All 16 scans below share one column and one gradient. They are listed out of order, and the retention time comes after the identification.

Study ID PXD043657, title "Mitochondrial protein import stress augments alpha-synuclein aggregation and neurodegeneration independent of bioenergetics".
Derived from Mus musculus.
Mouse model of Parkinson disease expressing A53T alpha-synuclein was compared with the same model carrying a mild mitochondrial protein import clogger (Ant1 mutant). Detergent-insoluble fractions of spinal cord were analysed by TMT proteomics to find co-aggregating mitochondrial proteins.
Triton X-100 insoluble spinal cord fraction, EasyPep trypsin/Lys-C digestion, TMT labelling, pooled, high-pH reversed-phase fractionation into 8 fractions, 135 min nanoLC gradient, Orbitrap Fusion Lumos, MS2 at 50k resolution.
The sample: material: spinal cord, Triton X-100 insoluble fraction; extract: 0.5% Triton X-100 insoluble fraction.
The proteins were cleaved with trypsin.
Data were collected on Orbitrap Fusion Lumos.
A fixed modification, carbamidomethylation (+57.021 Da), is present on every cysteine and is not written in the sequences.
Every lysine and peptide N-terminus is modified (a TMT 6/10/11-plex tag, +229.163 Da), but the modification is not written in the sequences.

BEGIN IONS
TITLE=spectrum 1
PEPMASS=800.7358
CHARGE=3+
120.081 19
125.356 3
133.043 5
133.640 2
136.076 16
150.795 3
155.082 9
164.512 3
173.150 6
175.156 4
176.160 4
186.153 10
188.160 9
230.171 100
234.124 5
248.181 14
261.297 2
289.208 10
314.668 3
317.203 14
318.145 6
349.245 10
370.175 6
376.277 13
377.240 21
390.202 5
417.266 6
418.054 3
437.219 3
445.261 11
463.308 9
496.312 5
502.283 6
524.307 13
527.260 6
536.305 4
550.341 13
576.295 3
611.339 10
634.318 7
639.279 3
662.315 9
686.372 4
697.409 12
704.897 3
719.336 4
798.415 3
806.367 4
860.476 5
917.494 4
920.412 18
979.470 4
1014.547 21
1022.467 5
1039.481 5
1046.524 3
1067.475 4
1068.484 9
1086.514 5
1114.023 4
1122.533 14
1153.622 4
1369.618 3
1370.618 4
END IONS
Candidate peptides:
- SQGCGSNFYRPGYFSSK - 99%
Ion assignments: 376.277 is y1 | 463.308 is y2 | 550.341 is y3 | 697.409 is y4 | 860.476 is y5 | 917.494 is y6 | 1014.547 is y7 | 317.203 is b1 | 445.261 is b2 | 502.283 is b3 | 662.315 is b4 | 719.336 is b5 | 806.367 is b6 | 920.412 is b7 | 1067.475 is b8 | 1153.622 is y8-NH3 | 1369.618 is b10-NH3 | 289.208 is a1 | 417.266 is a2 | 634.318 is a4 | 1039.481 is a8 | 318.145 is int PGY | 639.279 is int PGYFSS | 120.081 is imm. F | 133.043 is imm. C(cam) | 136.076 is imm. Y | 230.171 is intact tag | 1370.618 is b10-NH3+i
RT (min): 68.8

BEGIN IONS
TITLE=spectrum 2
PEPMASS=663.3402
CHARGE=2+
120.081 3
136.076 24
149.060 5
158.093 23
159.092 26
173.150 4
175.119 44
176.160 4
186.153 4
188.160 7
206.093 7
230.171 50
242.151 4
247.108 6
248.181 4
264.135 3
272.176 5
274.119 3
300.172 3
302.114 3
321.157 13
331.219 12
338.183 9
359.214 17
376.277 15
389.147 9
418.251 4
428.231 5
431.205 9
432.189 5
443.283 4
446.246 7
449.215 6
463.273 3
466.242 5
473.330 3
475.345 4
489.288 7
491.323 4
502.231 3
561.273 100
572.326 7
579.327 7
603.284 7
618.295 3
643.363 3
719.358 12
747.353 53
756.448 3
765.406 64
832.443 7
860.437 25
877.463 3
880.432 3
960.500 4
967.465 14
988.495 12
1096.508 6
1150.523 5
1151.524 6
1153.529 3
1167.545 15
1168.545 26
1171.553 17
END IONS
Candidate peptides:
- ESDWLQYR - 99%
Ion assignments: 175.119 is y1 | 338.183 is y2 | 466.242 is y3 | 579.327 is y4 | 765.406 is y5 | 880.432 is y6 | 967.465 is y7 | 359.214 is b1 | 446.246 is b2 | 561.273 is b3 | 747.353 is b4 | 860.437 is b5 | 988.495 is b6 | 158.093 is y1-NH3 | 321.157 is y2-NH3 | 449.215 is y3-NH3 | 428.231 is b2-H2O | 331.219 is a1 | 418.251 is a2 | 719.358 is a4 | 832.443 is a5 | 960.500 is a6 | 242.151 is int LQ | 272.176 is int WL-CO | 274.119 is int DW-CO | 300.172 is int WL | 302.114 is int DW | 389.147 is int SDW | 502.231 is int SDWL | 136.076 is imm. Y | 159.092 is imm. W | 230.171 is intact tag
RT (min): 80.6

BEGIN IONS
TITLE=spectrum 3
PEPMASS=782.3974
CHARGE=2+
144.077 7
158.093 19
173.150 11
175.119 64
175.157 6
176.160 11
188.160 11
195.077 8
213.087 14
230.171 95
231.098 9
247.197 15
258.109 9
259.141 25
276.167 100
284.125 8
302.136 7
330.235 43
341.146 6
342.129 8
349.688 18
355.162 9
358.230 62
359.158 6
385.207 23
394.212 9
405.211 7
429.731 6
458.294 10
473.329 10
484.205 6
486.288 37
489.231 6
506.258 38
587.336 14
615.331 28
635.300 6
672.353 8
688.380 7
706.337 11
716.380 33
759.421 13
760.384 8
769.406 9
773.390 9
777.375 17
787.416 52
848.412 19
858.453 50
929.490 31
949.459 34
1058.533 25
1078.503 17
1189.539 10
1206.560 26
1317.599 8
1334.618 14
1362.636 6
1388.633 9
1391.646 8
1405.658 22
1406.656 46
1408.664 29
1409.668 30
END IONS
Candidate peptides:
- QQETAAAETETR - 99%
Ion assignments: 175.119 is y1 | 276.167 is y2 | 405.211 is y3 | 506.258 is y4 | 635.300 is y5 | 706.337 is y6 | 777.375 is y7 | 848.412 is y8 | 949.459 is y9 | 1078.503 is y10 | 1206.560 is y11 | 358.230 is b1 | 486.288 is b2 | 615.331 is b3 | 716.380 is b4 | 787.416 is b5 | 858.453 is b6 | 929.490 is b7 | 1058.533 is b8 | 158.093 is y1-NH3 | 259.141 is y2-NH3 | 489.231 is y4-NH3 | 1189.539 is y11-NH3 | 769.406 is b5-H2O | 330.235 is a1 | 458.294 is a2 | 587.336 is a3 | 688.380 is a4 | 759.421 is a5 | 773.390 is parent-H2O^2 | 213.087 is int ET-H2O | 231.098 is int ET | 258.109 is int QE | 284.125 is int ETA-H2O | 302.136 is int ETA | 341.146 is int QET-H2O | 359.158 is int QET | 230.171 is intact tag
RT (min): 21.0

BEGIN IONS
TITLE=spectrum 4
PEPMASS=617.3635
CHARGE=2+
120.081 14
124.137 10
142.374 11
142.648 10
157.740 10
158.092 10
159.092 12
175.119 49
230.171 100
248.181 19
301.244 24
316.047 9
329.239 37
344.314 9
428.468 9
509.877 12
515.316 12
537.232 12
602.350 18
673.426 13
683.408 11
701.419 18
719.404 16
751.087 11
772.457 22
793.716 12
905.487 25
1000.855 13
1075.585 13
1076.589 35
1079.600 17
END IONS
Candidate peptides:
- VWSVASTVR - 99%
Ion assignments: 175.119 is y1 | 719.404 is y7 | 905.487 is y8 | 329.239 is b1 | 515.316 is b2 | 602.350 is b3 | 701.419 is b4 | 772.457 is b5 | 158.092 is y1-NH3 | 683.408 is b4-H2O | 301.244 is a1 | 673.426 is a4 | 159.092 is imm. W | 230.171 is intact tag
RT (min): 74.7

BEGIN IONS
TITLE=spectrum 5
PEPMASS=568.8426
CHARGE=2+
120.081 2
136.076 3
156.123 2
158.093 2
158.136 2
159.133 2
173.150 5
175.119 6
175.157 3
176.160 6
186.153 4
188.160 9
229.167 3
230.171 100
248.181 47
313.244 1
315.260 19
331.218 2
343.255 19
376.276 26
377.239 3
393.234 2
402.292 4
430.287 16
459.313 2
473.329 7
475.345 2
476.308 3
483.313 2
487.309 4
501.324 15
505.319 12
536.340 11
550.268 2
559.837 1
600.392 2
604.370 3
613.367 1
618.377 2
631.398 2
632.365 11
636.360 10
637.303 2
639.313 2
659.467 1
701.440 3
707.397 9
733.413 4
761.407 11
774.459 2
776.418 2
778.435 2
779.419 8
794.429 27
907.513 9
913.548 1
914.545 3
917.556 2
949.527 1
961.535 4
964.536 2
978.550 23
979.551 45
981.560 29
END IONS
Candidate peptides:
- ISGYVRGR - 85%
Ion assignments: 175.119 is y1 | 707.397 is y6 | 794.429 is y7 | 343.255 is b1 | 430.287 is b2 | 487.309 is b3 | 158.093 is y1-NH3 | 776.418 is y7-H2O | 632.365 is b4-H2O | 315.260 is a1 | 402.292 is a2 | 459.313 is a3 | 559.837 is parent-H2O^2 | 136.076 is imm. Y | 230.171 is intact tag
RT (min): 57.4

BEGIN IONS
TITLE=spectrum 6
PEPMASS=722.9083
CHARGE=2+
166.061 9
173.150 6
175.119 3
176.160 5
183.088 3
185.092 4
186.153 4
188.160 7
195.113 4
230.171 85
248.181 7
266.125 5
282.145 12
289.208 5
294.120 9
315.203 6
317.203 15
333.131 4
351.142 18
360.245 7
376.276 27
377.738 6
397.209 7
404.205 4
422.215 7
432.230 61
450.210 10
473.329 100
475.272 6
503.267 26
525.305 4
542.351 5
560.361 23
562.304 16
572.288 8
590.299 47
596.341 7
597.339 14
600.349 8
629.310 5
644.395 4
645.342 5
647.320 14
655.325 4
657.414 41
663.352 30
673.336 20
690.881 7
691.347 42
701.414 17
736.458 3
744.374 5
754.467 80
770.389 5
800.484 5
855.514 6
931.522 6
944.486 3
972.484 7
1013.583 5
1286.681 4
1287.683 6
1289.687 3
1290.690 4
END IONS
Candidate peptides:
- SDASTPPSPK - 99%
Ion assignments: 376.276 is y1 | 473.329 is y2 | 560.361 is y3 | 657.414 is y4 | 754.467 is y5 | 377.738 is y5^2 | 855.514 is y6 | 1013.583 is y8 | 317.203 is b1 | 432.230 is b2 | 503.267 is b3 | 590.299 is b4 | 691.347 is b5 | 972.484 is b8 | 542.351 is y3-H2O | 736.458 is y5-H2O | 572.288 is b4-H2O | 673.336 is b5-H2O | 770.389 is b6-H2O | 289.208 is a1 | 475.272 is a3 | 562.304 is a4 | 663.352 is a5 | 944.486 is a8 | 185.092 is int PS | 195.113 is int PP | 282.145 is int PPS | 230.171 is intact tag
RT (min): 39.8

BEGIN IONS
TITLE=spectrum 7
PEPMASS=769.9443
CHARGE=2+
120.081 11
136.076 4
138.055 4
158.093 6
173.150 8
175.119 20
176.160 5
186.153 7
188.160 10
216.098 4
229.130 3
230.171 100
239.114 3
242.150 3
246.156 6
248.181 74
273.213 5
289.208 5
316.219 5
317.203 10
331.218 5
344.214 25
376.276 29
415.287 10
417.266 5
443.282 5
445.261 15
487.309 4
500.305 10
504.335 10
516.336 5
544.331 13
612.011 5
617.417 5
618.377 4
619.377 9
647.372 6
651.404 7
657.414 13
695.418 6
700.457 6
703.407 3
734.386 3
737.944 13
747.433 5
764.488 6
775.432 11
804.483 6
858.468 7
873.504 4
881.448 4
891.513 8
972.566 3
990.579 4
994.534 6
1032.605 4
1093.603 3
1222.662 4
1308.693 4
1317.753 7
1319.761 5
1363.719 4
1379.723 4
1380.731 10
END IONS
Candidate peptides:
- NVGFQM[+15.9949]LQK - 99%
Ion assignments: 376.276 is y1 | 504.335 is y2 | 617.417 is y3 | 344.214 is b1 | 443.282 is b2 | 500.305 is b3 | 647.372 is b4 | 775.432 is b5 | 487.309 is y2-NH3 | 700.457 is y4-CH4SO | 747.433 is y4-NH3 | 1032.605 is y7-CH4SO | 858.468 is b6-CH4SO | 316.219 is a1 | 415.287 is a2 | 619.377 is a4 | 737.944 is parent-CH4SO^2 | 120.081 is imm. F | 230.171 is intact tag
RT (min): 70.9

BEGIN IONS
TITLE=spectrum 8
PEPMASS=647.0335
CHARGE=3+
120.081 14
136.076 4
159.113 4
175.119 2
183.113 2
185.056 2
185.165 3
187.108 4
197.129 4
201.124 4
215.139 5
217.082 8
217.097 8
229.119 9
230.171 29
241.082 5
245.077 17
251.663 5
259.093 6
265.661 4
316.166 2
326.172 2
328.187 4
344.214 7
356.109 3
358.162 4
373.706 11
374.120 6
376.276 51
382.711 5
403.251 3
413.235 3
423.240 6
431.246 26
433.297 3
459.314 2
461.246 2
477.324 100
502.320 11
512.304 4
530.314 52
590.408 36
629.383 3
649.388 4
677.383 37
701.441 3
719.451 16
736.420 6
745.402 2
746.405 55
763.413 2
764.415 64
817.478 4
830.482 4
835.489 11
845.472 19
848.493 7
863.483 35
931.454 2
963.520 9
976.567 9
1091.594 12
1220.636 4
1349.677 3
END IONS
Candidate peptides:
- NSVFSVLDEEITK - 99%
Ion assignments: 376.276 is y1 | 477.324 is y2 | 590.408 is y3 | 719.451 is y4 | 848.493 is y5 | 963.520 is y6 | 344.214 is b1 | 431.246 is b2 | 530.314 is b3 | 677.383 is b4 | 764.415 is b5 | 863.483 is b6 | 976.567 is b7 | 1091.594 is b8 | 1220.636 is b9 | 1349.677 is b10 | 459.314 is y2-H2O | 701.441 is y4-H2O | 830.482 is y5-H2O | 413.235 is b2-H2O | 512.304 is b3-H2O | 746.405 is b5-H2O | 845.472 is b6-H2O | 403.251 is a2 | 502.320 is a3 | 649.388 is a4 | 736.420 is a5 | 835.489 is a6 | 159.113 is int SV-CO | 187.108 is int SV | 197.129 is int IT-H2O | 201.124 is int LD-CO | 215.139 is int IT | 217.082 is int DE-CO | 229.119 is int LD | 241.082 is int EE-H2O | 245.077 is int DE | 259.093 is int EE | 328.187 is int VLD | 356.109 is int DEE-H2O | 358.162 is int LDE | 374.120 is int DEE | 120.081 is imm. F | 230.171 is intact tag
RT (min): 115.7

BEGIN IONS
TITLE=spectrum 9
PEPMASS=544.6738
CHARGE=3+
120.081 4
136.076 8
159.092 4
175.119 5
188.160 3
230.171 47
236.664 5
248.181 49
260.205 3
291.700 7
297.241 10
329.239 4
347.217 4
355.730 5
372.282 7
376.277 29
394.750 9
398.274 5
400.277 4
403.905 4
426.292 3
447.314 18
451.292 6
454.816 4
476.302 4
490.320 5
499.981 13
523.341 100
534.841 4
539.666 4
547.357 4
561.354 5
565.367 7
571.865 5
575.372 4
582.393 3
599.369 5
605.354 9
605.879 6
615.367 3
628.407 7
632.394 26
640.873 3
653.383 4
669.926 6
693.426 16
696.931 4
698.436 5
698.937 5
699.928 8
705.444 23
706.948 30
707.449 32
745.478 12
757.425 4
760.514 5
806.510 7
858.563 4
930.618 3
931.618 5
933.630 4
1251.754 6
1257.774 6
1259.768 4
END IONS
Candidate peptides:
- M[+15.9949]LRQILGQAK - 99%
Ion assignments: 376.277 is y1 | 447.314 is y2 | 575.372 is y3 | 632.394 is y4 | 745.478 is y5 | 858.563 is y6 | 571.865 is y8^2 | 628.407 is y9^2 | 615.367 is y4-NH3 | 426.292 is b2-CH4SO | 582.393 is b3-CH4SO | 757.425 is b4-NH3 | 523.341 is parent-CH4SO^3 | 230.171 is intact tag
RT (min): 67.8

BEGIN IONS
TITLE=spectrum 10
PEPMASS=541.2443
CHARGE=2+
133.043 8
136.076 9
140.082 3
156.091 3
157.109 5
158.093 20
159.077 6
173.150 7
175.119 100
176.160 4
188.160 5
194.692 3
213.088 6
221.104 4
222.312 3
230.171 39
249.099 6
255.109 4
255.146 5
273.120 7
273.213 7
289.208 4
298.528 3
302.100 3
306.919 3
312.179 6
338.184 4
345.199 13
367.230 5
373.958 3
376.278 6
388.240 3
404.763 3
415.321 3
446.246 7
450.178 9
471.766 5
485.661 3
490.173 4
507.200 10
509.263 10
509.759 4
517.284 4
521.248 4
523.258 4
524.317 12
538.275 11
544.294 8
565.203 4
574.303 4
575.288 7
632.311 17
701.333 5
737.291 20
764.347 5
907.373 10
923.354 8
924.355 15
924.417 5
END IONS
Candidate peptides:
- DTEGCDR - 90%
Ion assignments: 175.119 is y1 | 450.178 is y3 | 507.200 is y4 | 737.291 is y6 | 345.199 is b1 | 446.246 is b2 | 575.288 is b3 | 632.311 is b4 | 907.373 is b6 | 157.109 is y1-H2O | 158.093 is y1-NH3 | 273.120 is y2-NH3 | 490.173 is y4-NH3 | 133.043 is imm. C(cam) | 230.171 is intact tag
RT (min): 10.0

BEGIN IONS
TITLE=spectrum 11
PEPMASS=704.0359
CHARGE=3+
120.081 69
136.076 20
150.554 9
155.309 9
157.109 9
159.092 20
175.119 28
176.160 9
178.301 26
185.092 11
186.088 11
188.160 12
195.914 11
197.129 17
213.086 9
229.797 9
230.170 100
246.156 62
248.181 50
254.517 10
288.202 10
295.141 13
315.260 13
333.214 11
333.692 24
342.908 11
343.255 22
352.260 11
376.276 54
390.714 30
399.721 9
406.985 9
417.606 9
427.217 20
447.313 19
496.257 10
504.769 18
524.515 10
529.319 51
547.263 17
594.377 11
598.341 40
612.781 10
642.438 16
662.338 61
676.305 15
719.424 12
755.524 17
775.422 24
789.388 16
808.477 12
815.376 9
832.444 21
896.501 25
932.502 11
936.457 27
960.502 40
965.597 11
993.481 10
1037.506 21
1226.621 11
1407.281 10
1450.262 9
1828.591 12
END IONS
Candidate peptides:
- LM[+15.9949]GDLGQLTFLEWDAR - 99%
Ion assignments: 175.119 is y1 | 246.156 is y2 | 547.263 is y4 | 676.305 is y5 | 789.388 is y6 | 936.457 is y7 | 1037.506 is y8 | 343.255 is b1 | 662.338 is b4 | 775.422 is b5 | 832.444 is b6 | 960.502 is b7 | 157.109 is y1-H2O | 598.341 is b4-CH4SO | 896.501 is b7-CH4SO | 315.260 is a1 | 932.502 is a7 | 120.081 is imm. F | 159.092 is imm. W | 230.170 is intact tag
RT (min): 123.0

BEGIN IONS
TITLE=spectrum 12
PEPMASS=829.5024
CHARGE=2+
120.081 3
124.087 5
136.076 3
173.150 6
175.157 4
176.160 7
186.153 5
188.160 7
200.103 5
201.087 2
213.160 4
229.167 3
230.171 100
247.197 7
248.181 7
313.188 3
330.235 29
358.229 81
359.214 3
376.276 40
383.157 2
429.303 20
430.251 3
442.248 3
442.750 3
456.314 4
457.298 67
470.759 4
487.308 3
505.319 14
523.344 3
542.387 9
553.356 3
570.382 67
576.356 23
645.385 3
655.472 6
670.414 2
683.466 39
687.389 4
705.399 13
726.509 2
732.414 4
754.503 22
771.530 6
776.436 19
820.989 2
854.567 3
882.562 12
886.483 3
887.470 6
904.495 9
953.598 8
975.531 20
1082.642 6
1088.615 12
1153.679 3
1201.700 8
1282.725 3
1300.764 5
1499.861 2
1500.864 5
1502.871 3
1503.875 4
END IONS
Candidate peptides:
- QVLLAQAEAEK - 99%
Ion assignments: 376.276 is y1 | 505.319 is y2 | 576.356 is y3 | 705.399 is y4 | 776.436 is y5 | 904.495 is y6 | 975.531 is y7 | 1088.615 is y8 | 1201.700 is y9 | 1300.764 is y10 | 358.229 is b1 | 457.298 is b2 | 570.382 is b3 | 683.466 is b4 | 754.503 is b5 | 882.562 is b6 | 953.598 is b7 | 1082.642 is b8 | 1153.679 is b9 | 1282.725 is b10 | 487.308 is y2-H2O | 687.389 is y4-H2O | 886.483 is y6-H2O | 887.470 is y6-NH3 | 553.356 is b3-NH3 | 330.235 is a1 | 429.303 is a2 | 542.387 is a3 | 655.472 is a4 | 726.509 is a5 | 854.567 is a6 | 820.989 is parent-NH3^2 | 200.103 is int AQ | 201.087 is int AE | 213.160 is int VL | 313.188 is int LAQ | 230.171 is intact tag
RT (min): 85.9

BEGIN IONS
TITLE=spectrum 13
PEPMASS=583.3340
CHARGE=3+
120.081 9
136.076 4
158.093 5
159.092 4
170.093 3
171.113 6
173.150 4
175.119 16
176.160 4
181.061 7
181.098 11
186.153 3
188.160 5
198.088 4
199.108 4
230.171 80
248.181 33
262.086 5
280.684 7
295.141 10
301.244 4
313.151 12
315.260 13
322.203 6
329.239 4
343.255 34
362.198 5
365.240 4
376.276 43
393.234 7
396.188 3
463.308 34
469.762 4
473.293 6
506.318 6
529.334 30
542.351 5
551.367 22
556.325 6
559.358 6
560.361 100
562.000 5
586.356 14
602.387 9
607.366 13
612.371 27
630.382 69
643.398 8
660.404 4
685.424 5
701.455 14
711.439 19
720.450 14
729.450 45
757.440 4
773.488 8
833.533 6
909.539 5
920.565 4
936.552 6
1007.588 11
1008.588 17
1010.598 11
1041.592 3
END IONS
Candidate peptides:
- LWTVPTNM[+15.9949]PSK - 99%
Ion assignments: 376.276 is y1 | 463.308 is y2 | 560.361 is y3 | 280.684 is y3^2 | 343.255 is b1 | 529.334 is b2 | 630.382 is b3 | 729.450 is b4 | 1041.592 is b7 | 542.351 is y3-H2O | 643.398 is y4-CH4SO | 757.440 is y5-CH4SO | 612.371 is b3-H2O | 711.439 is b4-H2O | 909.539 is b6-H2O | 315.260 is a1 | 602.387 is a3 | 701.455 is a4 | 562.000 is parent-CH4SO^3 | 171.113 is int PT-CO | 181.098 is int PT-H2O | 199.108 is int PT | 262.086 is int NM[+15.9949] | 295.141 is int PTN-H2O | 313.151 is int PTN | 159.092 is imm. W | 230.171 is intact tag
RT (min): 87.0

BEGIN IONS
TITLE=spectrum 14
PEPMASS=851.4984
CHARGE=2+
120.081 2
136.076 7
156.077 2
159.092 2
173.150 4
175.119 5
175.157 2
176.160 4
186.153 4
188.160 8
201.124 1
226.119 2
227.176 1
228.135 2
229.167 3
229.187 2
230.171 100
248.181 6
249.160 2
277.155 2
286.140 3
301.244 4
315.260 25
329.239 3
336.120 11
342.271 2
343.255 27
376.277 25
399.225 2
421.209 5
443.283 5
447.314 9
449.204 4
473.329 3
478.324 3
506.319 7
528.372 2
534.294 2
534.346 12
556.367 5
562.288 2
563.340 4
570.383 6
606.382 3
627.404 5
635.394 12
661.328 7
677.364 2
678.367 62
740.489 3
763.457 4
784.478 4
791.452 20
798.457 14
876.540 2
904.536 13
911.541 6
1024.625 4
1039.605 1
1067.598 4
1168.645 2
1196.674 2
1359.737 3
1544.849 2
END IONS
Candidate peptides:
- IYGDIIYTSAK - 99%
Ion assignments: 376.277 is y1 | 447.314 is y2 | 534.346 is y3 | 635.394 is y4 | 798.457 is y5 | 911.541 is y6 | 1024.625 is y7 | 1196.674 is y9 | 1359.737 is y10 | 343.255 is b1 | 506.319 is b2 | 563.340 is b3 | 678.367 is b4 | 791.452 is b5 | 904.536 is b6 | 1067.598 is b7 | 1168.645 is b8 | 315.260 is a1 | 478.324 is a2 | 763.457 is a5 | 876.540 is a6 | 1039.605 is a7 | 227.176 is int II | 249.160 is int IY-CO | 277.155 is int IY | 286.140 is int GDI | 336.120 is int YGD | 399.225 is int GDII | 449.204 is int YGDI | 136.076 is imm. Y | 230.171 is intact tag
Likely interfering peptide: VNLAIWDTAGQER, 2+, precursor 851.46. Ions: 175.119 is y1 | 443.283 is b2 | 556.367 is b3 | 627.404 is b4 | 661.328 is y6 | 740.489 is b5
RT (min): 99.9

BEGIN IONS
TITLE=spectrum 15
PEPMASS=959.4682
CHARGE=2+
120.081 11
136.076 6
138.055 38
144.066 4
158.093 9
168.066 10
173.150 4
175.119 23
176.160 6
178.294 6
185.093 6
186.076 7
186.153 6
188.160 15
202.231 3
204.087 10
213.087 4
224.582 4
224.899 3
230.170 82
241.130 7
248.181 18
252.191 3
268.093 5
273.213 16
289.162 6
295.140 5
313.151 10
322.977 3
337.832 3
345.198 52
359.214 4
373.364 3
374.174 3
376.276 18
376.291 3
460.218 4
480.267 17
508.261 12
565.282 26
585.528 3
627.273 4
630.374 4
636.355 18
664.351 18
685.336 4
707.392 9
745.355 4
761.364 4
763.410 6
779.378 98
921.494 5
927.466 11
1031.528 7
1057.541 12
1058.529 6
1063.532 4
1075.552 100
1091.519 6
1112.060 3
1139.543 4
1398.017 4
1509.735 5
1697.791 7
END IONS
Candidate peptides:
- DYGVDPSQFSGTLM[+15.9949]R - 99%
Ion assignments: 175.119 is y1 | 1139.543 is y10 | 345.198 is b1 | 508.261 is b2 | 565.282 is b3 | 664.351 is b4 | 779.378 is b5 | 1091.519 is b8 | 158.093 is y1-NH3 | 763.410 is y7-CH4SO | 1075.552 is y10-CH4SO | 1509.735 is y14-CH4SO | 761.364 is b5-H2O | 480.267 is a2 | 636.355 is a4 | 1063.532 is a8 | 927.466 is parent-CH4SO^2 | 295.140 is int PSQ-H2O | 313.151 is int PSQ | 460.218 is int PSQF | 120.081 is imm. F | 136.076 is imm. Y | 230.170 is intact tag
RT (min): 87.9

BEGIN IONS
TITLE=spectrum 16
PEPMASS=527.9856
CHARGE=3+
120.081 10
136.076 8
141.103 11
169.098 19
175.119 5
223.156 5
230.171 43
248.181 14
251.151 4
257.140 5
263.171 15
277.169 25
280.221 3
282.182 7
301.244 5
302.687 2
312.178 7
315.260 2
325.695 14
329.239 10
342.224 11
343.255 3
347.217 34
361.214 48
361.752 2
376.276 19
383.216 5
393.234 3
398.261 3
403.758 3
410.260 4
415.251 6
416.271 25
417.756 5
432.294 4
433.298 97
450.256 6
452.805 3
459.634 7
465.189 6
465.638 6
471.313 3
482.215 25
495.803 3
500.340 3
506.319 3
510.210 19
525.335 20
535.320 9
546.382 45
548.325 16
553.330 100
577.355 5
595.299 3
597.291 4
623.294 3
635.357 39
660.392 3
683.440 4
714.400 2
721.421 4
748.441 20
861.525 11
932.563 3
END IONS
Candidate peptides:
- VSHPALLSDGK - 99%
Ion assignments: 376.276 is y1 | 433.298 is y2 | 548.325 is y3 | 635.357 is y4 | 748.441 is y5 | 861.525 is y6 | 932.563 is y7 | 329.239 is b1 | 416.271 is b2 | 553.330 is b3 | 277.169 is b3^2 | 325.695 is b4^2 | 721.421 is b5 | 361.214 is b5^2 | 417.756 is b6^2 | 398.261 is b2-H2O | 535.320 is b3-H2O | 301.244 is a1 | 525.335 is a3 | 141.103 is int PA-CO | 169.098 is int PA | 282.182 is int PAL | 230.171 is intact tag
RT (min): 67.3